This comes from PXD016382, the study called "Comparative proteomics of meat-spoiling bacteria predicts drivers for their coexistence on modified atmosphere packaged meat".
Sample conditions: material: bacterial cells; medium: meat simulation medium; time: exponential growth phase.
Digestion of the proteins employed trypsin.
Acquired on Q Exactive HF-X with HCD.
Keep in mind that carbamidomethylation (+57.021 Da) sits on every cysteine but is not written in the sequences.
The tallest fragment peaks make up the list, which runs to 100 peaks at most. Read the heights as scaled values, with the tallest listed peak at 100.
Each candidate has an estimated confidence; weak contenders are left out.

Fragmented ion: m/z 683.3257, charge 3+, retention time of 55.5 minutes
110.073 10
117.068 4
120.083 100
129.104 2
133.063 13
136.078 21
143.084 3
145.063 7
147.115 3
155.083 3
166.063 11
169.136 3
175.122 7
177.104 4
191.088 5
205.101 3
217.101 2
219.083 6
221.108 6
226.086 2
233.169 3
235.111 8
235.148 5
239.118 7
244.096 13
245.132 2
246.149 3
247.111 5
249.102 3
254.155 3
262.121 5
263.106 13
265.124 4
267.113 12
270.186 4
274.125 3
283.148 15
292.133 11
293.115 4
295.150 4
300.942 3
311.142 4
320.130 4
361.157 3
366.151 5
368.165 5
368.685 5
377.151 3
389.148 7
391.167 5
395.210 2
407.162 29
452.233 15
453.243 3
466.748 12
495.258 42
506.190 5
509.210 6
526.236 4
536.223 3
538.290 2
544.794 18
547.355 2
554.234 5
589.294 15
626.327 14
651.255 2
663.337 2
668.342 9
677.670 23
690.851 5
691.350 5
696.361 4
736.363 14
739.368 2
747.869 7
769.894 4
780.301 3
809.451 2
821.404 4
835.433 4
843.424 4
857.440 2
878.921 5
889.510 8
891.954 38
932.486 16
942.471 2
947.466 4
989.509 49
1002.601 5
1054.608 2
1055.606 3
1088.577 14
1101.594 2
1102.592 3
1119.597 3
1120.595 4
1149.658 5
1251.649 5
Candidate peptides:
1) SGFDFNEYVGPVFHGGYR 99%
Modifications: none
Theoretical neutral mass: 2046.9224 Da
Intensity explained: 65%
Backbone bonds with an ion: 15 of 17
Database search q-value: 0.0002
Observed mass: 2046.955 Da
Peaks accounted for: 175.122 is y1, 395.210 is y3, 452.233 is y4, 589.294 is y5, 295.150 is y5 2+, 736.363 is y6, 368.685 is y6 2+, 835.433 is y7, 932.486 is y8, 466.748 is y8 2+, 989.509 is y9, 495.258 is y9 2+, 1088.577 is y10, 544.794 is y10 2+, 1251.649 is y11, 626.327 is y11 2+, 690.851 is y12 2+, 747.869 is y13 2+, 821.404 is y14 2+, 878.921 is y15 2+, 145.063 is b2, 292.133 is b3, 407.162 is b4, 554.234 is b5, 274.125 is b3-H2O, 389.148 is b4-H2O, 536.223 is b5-H2O, 651.255 is b6-NH3, 780.301 is b7-NH3, 117.068 is a2, 526.236 is a5, 155.083 is internal-GP, 177.104 is internal-GF-CO, 205.101 is internal-GF, 226.086 is internal-NE-H2O, 235.111 is internal-FD-CO, 244.096 is internal-NE, 254.155 is internal-VGP, 262.121 is internal-FN, 263.106 is internal-FD, 320.130 is internal-GFD, 377.151 is internal-DFN, 391.167 is internal-FNE, 110.073 is imm H, 120.083 is imm F, 136.078 is imm Y, 691.350 is y12 2+ 13C